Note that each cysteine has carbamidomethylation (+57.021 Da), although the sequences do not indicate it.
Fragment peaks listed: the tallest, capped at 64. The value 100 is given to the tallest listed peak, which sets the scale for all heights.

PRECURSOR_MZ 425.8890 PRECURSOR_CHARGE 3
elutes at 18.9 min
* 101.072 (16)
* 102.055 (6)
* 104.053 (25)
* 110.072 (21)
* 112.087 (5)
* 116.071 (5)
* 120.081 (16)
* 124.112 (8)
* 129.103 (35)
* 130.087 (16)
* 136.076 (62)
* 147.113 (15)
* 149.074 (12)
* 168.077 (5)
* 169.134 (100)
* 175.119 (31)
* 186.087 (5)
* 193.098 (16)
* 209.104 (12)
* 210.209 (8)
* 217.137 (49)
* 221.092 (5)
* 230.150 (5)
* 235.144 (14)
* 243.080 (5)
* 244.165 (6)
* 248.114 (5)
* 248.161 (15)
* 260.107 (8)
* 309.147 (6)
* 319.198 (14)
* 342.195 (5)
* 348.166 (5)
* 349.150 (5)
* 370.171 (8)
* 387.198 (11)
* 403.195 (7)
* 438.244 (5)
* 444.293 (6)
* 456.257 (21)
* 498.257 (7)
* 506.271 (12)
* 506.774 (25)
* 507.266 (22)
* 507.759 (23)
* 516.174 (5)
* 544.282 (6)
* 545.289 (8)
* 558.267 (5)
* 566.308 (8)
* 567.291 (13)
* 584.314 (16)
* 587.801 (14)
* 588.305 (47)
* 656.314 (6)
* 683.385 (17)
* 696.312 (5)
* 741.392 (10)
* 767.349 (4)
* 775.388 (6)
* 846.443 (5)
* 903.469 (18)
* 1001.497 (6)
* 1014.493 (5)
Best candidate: LMQGYVQHATK
Certainty: 99%
Competing matches: n/a
Modifications: none; Chemical formula: C56H90N16O16S; Theoretical neutral mass: 1274.6441 Da; Explained intensity: 53%; From protein: Apolipoprotein C-III (APOC3, A0A452S109); Observed mass: 1274.645 Da
Matched peaks: imm. Q 101.072; imm. M 104.053; imm. H 110.072; y2-NH3^2+ 116.071; y1-H2O 129.103; y1-NH3 130.087; imm. Y 136.076; y1 147.113; int(QG) 186.087; int(GY-CO) 193.098; int(HA) 209.104; a2 217.137; int(GY) 221.092; y2-H2O 230.150; y2 248.161; int(MQ) 260.107; y3 319.198; y6^2+ 342.195; int(QGY) 349.150; y4-H2O 438.244; y4 456.257; y9-H2O^2+ 507.266; y9-NH3^2+ 507.759; y5-H2O 566.308; y5-NH3 567.291; y5 584.314; y6 683.385; y7 846.443; y8 903.469; y9-NH3 1014.493

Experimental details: The sample was obtained from Ursus arctos arctos. Experimental condition: material: blood plasma (EDTA); extract: 50K MWCO filter permeate. Enzyme: trypsin. Acquired on Q Exactive HF with HCD.